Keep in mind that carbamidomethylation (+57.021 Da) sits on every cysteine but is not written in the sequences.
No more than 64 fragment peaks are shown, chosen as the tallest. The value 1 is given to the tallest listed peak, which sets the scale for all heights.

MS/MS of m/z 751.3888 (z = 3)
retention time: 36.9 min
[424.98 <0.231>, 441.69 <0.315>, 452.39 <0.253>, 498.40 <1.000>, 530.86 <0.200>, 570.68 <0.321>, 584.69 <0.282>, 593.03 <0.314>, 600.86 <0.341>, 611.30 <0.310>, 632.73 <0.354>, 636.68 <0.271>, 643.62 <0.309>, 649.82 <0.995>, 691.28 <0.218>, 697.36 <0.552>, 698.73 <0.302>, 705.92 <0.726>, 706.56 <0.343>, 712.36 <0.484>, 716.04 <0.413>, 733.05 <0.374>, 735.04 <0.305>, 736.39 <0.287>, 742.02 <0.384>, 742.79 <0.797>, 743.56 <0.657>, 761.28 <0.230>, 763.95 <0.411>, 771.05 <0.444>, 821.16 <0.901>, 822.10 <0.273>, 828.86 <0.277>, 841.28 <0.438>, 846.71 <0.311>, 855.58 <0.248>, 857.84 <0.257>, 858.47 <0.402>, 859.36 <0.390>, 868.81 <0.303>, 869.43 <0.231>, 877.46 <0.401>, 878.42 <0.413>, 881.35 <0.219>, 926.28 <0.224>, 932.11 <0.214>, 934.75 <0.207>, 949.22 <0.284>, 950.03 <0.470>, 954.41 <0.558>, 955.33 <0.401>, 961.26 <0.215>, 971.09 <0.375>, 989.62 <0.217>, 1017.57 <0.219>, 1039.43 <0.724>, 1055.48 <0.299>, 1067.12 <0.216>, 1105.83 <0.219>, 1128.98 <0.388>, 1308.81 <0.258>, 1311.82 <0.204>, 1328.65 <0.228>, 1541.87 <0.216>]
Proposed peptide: AREYAVAGNGPVLIETICYR
Reliability: secure
Chemical formula: C99H158N28O30S
Precursor mass error: +1.2 ppm
Matched intensity: 31%
Bonds covered: 8 of 19
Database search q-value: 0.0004
Protein match: Pyruvate dehydrogenase E1 component subunit alpha (C8U37_101217, A0A2T5IRE5)
Protein positions: 249-268
Species: Trichococcus patagoniensis
Order not fixed by the main ion series: A1-A7, G8-G10, P11-L13, C18-Y19
Peaks accounted for: {"498.40": "y3", "584.69": "b12-H2O++ or b12-NH3++", "611.30": "y4", "632.73": "y10++", "649.82": "b13++", "706.56": "b14++", "712.36": "y5", "761.28": "b7", "771.05": "b15++", "841.28": "y6", "869.43": "b17-NH3++ or b17-H2O++", "878.42": "b17++", "954.41": "y7", "955.33": "y7 iso1", "989.62": "b10", "1039.43": "b19++"}

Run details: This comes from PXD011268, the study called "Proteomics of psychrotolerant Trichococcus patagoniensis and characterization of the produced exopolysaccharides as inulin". Source species: Trichococcus patagoniensis. Conditions of this sample: strain: DSM 18806T; material: cells; treatment: growth at 30 °C; extract: French press lysate, in-gel tryptic digest; fraction: gel slice c. Digested with trypsin. These are CID spectra acquired on LTQ Orbitrap. Expect fragment mass errors of up to 0.5 m/z.